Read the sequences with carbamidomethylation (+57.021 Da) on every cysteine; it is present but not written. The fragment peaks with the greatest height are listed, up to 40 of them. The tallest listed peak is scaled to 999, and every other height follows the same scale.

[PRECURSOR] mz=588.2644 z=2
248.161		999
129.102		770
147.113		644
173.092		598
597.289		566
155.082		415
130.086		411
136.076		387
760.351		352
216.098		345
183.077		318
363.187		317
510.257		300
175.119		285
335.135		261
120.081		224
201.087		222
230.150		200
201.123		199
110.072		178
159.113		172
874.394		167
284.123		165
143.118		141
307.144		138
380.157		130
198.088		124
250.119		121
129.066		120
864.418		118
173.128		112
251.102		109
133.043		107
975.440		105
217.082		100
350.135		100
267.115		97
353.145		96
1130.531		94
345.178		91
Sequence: EATNYSFDTK - firm, 99%
Mods: none; Elemental formula: C51H74N12O20; Bond coverage: 8 of 9; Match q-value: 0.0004; Precursor neutral mass: 1174.514 Da
Matched peaks: 120.08 (immonium F); 129.10 (y_1-H2O); 130.09 (y_1-NH3); 136.08 (immonium Y); 147.11 (y_1); 173.09 (a_2); 183.08 (b_2-H2O); 198.09 (TN-H2O internal); 201.09 (b_2); 216.10 (TN internal); 217.08 (DT internal); 230.15 (y_2-H2O); 248.16 (y_2); 251.10 (YS internal); 284.12 (b_3-H2O); 345.18 (y_3-H2O); 350.14 (SFD internal); 363.19 (y_3); 510.26 (y_4); 597.29 (y_5); 760.35 (y_6); 874.39 (y_7); 975.44 (y_8)

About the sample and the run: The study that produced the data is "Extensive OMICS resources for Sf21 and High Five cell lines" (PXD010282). Species listed for the study: Spodoptera frugiperda and Trichoplusia ni. Cleaved with trypsin. The peak lists were processed by MaxQuant, which moves fragments of known charge to their 1+ m/z.